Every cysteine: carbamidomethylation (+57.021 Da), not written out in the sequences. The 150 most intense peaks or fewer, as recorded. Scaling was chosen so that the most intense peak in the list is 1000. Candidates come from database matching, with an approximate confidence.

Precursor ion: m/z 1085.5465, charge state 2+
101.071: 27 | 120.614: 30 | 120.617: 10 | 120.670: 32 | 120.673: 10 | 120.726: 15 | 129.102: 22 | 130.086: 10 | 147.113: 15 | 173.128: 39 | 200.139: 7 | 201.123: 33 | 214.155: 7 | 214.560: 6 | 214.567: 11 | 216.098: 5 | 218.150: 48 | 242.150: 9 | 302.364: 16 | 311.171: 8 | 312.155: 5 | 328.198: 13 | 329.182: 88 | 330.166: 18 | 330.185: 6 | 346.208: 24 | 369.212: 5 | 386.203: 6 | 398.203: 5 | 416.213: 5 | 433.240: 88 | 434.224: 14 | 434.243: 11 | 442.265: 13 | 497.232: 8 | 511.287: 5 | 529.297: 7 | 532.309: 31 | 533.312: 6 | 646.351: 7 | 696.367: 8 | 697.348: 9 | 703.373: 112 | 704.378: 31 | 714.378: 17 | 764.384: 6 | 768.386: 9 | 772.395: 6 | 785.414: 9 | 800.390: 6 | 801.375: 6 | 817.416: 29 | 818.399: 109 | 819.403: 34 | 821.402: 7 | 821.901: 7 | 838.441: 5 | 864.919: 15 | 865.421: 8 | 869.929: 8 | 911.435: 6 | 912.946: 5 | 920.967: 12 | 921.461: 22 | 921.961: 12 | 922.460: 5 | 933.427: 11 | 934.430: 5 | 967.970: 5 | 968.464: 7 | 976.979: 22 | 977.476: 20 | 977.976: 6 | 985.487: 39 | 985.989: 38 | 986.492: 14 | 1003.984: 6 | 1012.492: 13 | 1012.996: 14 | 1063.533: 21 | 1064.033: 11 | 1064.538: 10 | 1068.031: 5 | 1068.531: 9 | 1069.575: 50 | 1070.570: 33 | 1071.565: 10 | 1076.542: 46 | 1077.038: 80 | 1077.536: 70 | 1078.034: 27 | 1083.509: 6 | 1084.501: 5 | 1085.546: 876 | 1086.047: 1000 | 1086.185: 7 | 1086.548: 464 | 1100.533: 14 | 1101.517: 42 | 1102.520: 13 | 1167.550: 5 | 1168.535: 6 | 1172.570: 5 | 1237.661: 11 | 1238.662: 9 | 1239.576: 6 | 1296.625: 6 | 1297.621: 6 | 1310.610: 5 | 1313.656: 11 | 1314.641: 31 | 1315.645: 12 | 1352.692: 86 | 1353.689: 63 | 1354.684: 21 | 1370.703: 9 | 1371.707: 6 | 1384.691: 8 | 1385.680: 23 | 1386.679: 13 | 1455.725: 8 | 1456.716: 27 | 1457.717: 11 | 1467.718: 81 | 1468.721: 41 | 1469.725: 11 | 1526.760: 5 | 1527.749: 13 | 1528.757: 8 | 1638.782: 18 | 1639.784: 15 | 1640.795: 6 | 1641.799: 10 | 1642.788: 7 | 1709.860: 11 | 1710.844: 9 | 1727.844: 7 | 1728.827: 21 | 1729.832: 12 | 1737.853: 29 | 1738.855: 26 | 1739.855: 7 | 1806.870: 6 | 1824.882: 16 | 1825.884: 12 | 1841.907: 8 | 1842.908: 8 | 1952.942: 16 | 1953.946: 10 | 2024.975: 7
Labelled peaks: 147.11 y1 +K, 218.15 y2 +A, 346.21 y3 +Q, 433.24 y4 +S, 532.31 y5 +V, 646.35 y6 +N, 703.37 y7 +G, 818.40 y8 +N(deam), 933.43 y9 +D, 1101.52 y11 +PA, 1314.64 y13 +GR, 1385.68 y14 +A, 1456.72 y15 +A, 1527.75 y16 +A, 764.38 y16(2+), 1641.80 y17 +N, 821.40 y17(2+), 1728.83 y18 +S, 864.92 y18(2+), 1841.91 y19 +L, 921.46 y19(2+), 985.49 y20(2+) +Q, 201.12 b2 +TV, 329.18 b3 +Q, 442.27 b4 +L, 529.30 b5 +S, 714.38 b7 +NA, 785.41 b8 +A, 1069.58 b11 +AGR, 1237.66 b13 +PA, 1352.69 b14 +D, 1467.72 b15 +N(deam), 1638.78 b17 +GN, 1737.85 b18 +V, 1824.88 b19 +S, 912.95 b19(2+), 1952.94 b20 +Q, 976.98 b20(2+), 1012.49 b21(2+) +A, 129.10 y1-H2O, 130.09 y1-NH3, 200.14 y2-H2O, 328.20 y3-H2O, 416.21 y4-NH3, 800.39 y8-H2O, 801.38 y8-NH3, 1083.51 y11-H2O, 1296.63 y13-H2O, 311.17 b3-H2O, 312.16 b3-NH3, 511.29 b5-H2O, 696.37 b7-H2O, 697.35 b7-NH3, 768.39 b8-NH3, 838.44 b9-H2O, 1806.87 b19-H2O, 967.97 b20-H2O(2+), 1003.98 b21-NH3(2+), 173.13 a2, 1709.86 a18, 1076.54 precursor-H2O(2+), 1077.04 precursor-NH3(2+), 1085.55 precursor(2+), 214.16 int QL-CO, 216.10 int SQ, 242.15 int QL, 386.20 int LSNA, 101.07 imm(Q), 330.19 b3 13C, 434.24 y4 13C, 533.31 y5 13C, 704.38 y7 13C, 819.40 y8 13C, 821.90 y17(2+) 13C, 865.42 y18(2+) 13C, 921.96 y19(2+) 13C, 922.46 y19(2+) 13C2, 934.43 y9 13C, 968.46 b20-H2O(2+) 13C, 977.48 b20(2+) 13C, 977.98 b20(2+) 13C2, 985.99 y20(2+) 13C, 986.49 y20(2+) 13C2, 1013.00 b21(2+) 13C, 1070.57 b11 13C, 1071.57 b11 13C2, 1077.54 precursor-NH3(2+) 13C, 1078.03 precursor-NH3(2+) 13C2, 1086.05 precursor(2+) 13C, 1086.55 precursor(2+) 13C2, 1102.52 y11 13C, 1238.66 b13 13C, 1297.62 y13-H2O 13C, 1315.65 y13 13C, 1353.69 b14 13C, 1354.68 b14 13C2, 1386.68 y14 13C, 1457.72 y15 13C, 1468.72 b15 13C, 1469.73 b15 13C2, 1528.76 y16 13C, 1639.78 b17 13C, 1640.80 b17 13C2, 1642.79 y17 13C, 1729.83 y18 13C, 1738.86 b18 13C, 1739.86 b18 13C2, 1825.88 b19 13C, 1842.91 y19 13C, 1953.95 b20 13C
Candidate peptides:
1. TVQLSNAAAGRPADN(deam)GNVSQAK | 99%
Mods: deamidation on N15
Molecular formula: C88H148N30O34
Calculated monoisotopic mass: 2169.0774 Da
Precursor mass error: +0.5 ppm
Intensity explained: 92%
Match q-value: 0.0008

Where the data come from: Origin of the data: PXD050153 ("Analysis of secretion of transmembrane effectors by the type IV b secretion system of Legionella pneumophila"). Taxon: Legionella pneumophila. Cleaved with trypsin. Instrument: Q Exactive; fragmentation: HCD.